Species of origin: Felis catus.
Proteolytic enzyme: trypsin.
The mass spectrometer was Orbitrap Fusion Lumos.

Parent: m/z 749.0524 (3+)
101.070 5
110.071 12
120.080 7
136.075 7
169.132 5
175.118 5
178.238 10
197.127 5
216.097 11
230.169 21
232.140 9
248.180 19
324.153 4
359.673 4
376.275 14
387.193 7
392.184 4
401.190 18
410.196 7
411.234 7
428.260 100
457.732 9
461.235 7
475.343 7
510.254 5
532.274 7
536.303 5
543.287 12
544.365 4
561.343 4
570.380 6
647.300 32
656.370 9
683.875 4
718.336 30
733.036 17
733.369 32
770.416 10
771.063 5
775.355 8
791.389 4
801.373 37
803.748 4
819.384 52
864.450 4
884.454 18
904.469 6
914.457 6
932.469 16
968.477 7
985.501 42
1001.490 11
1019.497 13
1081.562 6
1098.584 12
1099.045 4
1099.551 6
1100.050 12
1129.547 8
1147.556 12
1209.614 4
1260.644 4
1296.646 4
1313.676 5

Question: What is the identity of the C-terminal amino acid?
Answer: It is arginine (R).

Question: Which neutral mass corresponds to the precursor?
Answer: Taking the proton mass 1.00728 off the m/z and then multiplying by 3 gives 2244.135 Da.

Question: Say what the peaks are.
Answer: 175.12: y_1 | 232.14: y_2 | 428.26: y_4 | 543.29: y_5 | 656.37: y_6 | 770.42: y_7 | 884.45: y_8 | 985.50: y_9 | 1098.58: y_10 | 1313.68: y_12 | 461.24: b_2 | 532.27: b_3 | 647.30: b_4 | 718.34: b_5 | 819.38: b_6 | 932.47: b_7 | 1019.50: b_8 | 1147.56: b_9 | 1260.64: b_10 | 411.23: y_4-17 | 968.48: y_9-17 | 1081.56: y_10-17 | 1209.61: y_11-17 | 1296.65: y_12-17 | 801.37: b_6-18 | 914.46: b_7-18 | 1001.49: b_8-18 | 1129.55: b_9-18 | 791.39: a_6 | 904.47: a_7 | 169.13: internal PV-28 | 197.13: internal PV | 216.10: internal SQ | 101.07: immonium Q | 230.17: intact tag

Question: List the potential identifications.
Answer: (tmt)-AC(cam)ADATLSQITNNIDPVGR
Assignment confidence: 99%
Also possible: none found

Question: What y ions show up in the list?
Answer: y1, y2, y4, y5, y6, y7, y8, y9, y10 and y12.

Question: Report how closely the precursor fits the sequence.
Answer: The computed m/z is 749.0530; the error is therefore -0.8 ppm.